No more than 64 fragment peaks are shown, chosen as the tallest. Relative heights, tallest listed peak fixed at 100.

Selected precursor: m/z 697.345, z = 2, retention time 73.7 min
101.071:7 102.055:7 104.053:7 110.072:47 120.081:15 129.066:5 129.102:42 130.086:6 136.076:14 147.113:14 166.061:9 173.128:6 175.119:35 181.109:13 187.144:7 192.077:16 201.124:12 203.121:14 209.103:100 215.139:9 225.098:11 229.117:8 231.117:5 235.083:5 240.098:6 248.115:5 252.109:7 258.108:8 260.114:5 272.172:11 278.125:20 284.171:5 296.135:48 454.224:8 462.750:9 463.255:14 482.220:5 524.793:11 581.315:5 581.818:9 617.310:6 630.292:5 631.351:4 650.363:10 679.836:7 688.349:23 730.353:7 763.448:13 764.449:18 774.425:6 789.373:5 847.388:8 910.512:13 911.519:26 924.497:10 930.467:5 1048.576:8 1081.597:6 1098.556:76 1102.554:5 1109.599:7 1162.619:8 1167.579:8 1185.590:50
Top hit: AHSPASLSFASYR, probable
Elemental formula: C62H92N18O19
Calculated mass: 1392.6786 Da
Backbone bonds with an ion: 5 of 12
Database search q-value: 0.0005
From protein: Protein mono-ADP-ribosyltransferase PARP4 (PARP4, Q9UKK3)
Taxon: Homo sapiens
Matched peaks: 110.072 -> imm H | 120.081 -> imm F | 136.076 -> imm Y | 173.128 -> internal-SL-CO | 175.119 -> y1 | 181.109 -> a2 | 201.124 -> internal-SL | 209.103 -> b2 | 225.098 -> internal-HS | 278.125 -> b3-H2O | 296.135 -> b3 | 730.353 -> y6 | 930.467 -> y8 | 1098.556 -> y10 | 1167.579 -> y11-H2O | 1185.590 -> y11
Probable second peptide in the scan: MVNHFIAEFKR [z=2] - 231.117 -> b2 | 482.220 -> b4 | 650.363 -> y5 | 763.448 -> y6 | 910.512 -> y7

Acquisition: The study's record names Homo sapiens and Mus musculus. Digestion protease: trypsin. MS/MS acquired on Q Exactive.